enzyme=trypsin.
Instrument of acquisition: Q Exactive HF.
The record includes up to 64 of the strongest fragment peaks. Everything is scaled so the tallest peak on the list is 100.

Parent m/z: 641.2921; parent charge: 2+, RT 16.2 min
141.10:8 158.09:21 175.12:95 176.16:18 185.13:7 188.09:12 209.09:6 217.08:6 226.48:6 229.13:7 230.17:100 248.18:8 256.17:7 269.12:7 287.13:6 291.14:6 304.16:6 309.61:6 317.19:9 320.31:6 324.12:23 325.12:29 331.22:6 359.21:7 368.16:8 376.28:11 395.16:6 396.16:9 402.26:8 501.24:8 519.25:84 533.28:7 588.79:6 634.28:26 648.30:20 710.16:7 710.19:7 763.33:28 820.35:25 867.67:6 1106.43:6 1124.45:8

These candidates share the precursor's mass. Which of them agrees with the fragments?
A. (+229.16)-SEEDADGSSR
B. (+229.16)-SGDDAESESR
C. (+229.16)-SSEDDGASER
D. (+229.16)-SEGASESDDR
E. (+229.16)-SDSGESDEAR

Option C.

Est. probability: 0.99
Matched peaks: {"158.09": "y1-NH3+", "175.12": "y1+", "217.08": "internal SE", "230.17": "tag ion", "287.13": "y2-NH3+", "304.16": "y2+", "501.24": "y5-H2O+", "519.25": "y5+", "533.28": "b3+", "634.28": "y6+", "648.30": "b4+", "763.33": "b5+", "820.35": "b6+"}